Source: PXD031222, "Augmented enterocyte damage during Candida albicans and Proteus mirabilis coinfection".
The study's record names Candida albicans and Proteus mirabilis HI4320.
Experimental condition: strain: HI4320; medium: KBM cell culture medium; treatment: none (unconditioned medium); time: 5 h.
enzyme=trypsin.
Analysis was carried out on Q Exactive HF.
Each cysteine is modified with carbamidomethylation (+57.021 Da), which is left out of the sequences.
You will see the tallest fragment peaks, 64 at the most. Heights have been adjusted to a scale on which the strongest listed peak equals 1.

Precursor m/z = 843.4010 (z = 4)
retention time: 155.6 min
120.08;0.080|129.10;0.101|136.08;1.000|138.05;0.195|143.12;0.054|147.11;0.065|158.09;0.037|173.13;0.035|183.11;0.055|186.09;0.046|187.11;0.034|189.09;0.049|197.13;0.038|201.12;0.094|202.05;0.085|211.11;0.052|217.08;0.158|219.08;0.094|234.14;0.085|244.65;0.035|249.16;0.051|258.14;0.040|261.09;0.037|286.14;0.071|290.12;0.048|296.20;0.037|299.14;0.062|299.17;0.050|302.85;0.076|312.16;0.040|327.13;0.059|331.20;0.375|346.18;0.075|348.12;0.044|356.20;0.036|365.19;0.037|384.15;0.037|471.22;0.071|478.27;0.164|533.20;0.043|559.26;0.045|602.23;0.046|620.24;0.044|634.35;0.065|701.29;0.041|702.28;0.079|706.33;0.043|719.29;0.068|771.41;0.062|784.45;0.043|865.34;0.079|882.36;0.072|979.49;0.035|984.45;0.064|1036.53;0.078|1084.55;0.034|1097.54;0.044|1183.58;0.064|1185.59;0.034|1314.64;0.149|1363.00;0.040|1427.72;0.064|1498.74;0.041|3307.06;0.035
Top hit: AM[+15.9949]AENSVYYLSEVDGINAIMFGHAHGVFPSK
Confidence: almost certain
Mods: oxidation on M2; Precursor error: -1.5 ppm; Cleavages seen: 15 of 30; Protein match: 2',3'-cyclic-nucleotide 2'-phosphodiesterase/3'-nucleotidase (cpdB, B4F2Y1); Residues: 237-267; Protein's organism: Proteus mirabilis
Fragment matches:
120.08;0.080 = immonium F|129.10;0.101 = y1-H2O|136.08;1.000 = immonium Y|138.05;0.195 = unassigned|143.12;0.054 = unassigned|147.11;0.065 = y1|158.09;0.037 = internal NA-CO|173.13;0.035 = internal LS-CO|183.11;0.055 = internal LS-H2O|186.09;0.046 = internal NA|187.11;0.034 = internal SV|189.09;0.049 = internal SE-CO|197.13;0.038 = unassigned|201.12;0.094 = internal LS|202.05;0.085 = unassigned|211.11;0.052 = unassigned|217.08;0.158 = internal SE|219.08;0.094 = b2|234.14;0.085 = y2|244.65;0.035 = unassigned|249.16;0.051 = unassigned|258.14;0.040 = unassigned|261.09;0.037 = unassigned|286.14;0.071 = internal DGI|290.12;0.048 = b3|296.20;0.037 = unassigned|299.14;0.062 = internal YY-CO|299.17;0.050 = internal INA|302.85;0.076 = unassigned|312.16;0.040 = unassigned|327.13;0.059 = internal YY|331.20;0.375 = y3|346.18;0.075 = y10+++|348.12;0.044 = internal M[+15.9949]AE|356.20;0.036 = unassigned|365.19;0.037 = unassigned|384.15;0.037 = unassigned|471.22;0.071 = unassigned|478.27;0.164 = y4|533.20;0.043 = b5|559.26;0.045 = unassigned|602.23;0.046 = b6-H2O|620.24;0.044 = b6|634.35;0.065 = y6|701.29;0.041 = b7-H2O|702.28;0.079 = b7-NH3|706.33;0.043 = unassigned|719.29;0.068 = unassigned|771.41;0.062 = y7|784.45;0.043 = unassigned|865.34;0.079 = b8-NH3|882.36;0.072 = b8|979.49;0.035 = unassigned|984.45;0.064 = unassigned|1036.53;0.078 = y10|1084.55;0.034 = unassigned|1097.54;0.044 = unassigned|1183.58;0.064 = unassigned|1185.59;0.034 = unassigned|1314.64;0.149 = y12|1363.00;0.040 = unassigned|1427.72;0.064 = y13|1498.74;0.041 = y14|3307.06;0.035 = unassigned